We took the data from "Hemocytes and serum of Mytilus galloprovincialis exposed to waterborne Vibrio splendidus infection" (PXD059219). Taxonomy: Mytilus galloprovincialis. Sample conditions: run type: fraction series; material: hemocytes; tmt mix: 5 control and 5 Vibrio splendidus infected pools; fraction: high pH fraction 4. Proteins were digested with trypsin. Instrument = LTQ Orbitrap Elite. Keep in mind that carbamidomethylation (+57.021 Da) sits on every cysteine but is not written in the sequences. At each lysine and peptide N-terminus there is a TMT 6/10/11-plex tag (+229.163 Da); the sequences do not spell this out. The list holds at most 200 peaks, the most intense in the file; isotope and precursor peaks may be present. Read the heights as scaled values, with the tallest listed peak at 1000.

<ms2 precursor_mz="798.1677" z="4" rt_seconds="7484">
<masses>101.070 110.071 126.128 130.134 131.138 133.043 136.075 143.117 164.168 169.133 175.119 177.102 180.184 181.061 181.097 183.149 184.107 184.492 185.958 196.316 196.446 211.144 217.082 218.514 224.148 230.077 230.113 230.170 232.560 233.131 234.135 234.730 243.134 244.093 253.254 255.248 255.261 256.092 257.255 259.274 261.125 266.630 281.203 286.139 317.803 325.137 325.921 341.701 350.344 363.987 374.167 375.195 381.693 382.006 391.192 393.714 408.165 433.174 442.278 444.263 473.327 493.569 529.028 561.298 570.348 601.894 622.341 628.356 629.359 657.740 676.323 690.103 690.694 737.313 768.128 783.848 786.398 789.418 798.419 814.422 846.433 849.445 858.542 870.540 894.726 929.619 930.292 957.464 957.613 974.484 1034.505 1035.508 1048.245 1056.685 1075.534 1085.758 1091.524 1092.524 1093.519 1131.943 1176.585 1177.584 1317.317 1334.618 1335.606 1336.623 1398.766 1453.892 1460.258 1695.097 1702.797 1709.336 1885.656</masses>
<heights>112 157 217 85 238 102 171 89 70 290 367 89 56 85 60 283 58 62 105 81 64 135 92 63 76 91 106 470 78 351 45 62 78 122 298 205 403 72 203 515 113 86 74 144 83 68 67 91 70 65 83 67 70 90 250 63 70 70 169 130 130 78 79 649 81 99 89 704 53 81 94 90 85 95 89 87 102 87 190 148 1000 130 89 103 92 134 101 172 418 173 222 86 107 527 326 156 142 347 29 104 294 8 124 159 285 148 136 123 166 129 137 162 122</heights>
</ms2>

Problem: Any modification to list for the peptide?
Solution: Negative.

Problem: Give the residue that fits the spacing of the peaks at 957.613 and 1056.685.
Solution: Here the gap is 99.072, a match for valine (V) with its residue mass of 99.068.

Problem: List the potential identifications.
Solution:
- VDKGVVPLAGTDNECTTQGLDGLSER (confidence 0.99)

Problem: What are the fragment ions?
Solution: 101.070 Imm-Q, 126.128 tag reporter, 130.134 tag reporter, 131.138 tag reporter, 133.043 Imm-C(cam), 175.119 y1, 230.113 int AGT, 230.170 cleaved tag, 286.139 int GLD, 374.167 y3-NH3, 391.192 y3, 444.263 b2, 561.298 y5, 676.323 y6, 789.418 y7, 846.433 y8, 858.542 b4, 929.619 a5, 957.464 y9-NH3, 957.613 b5, 974.484 y9, 1056.685 b6, 1075.534 y10, 1176.585 y11, 1177.584 y11 iso1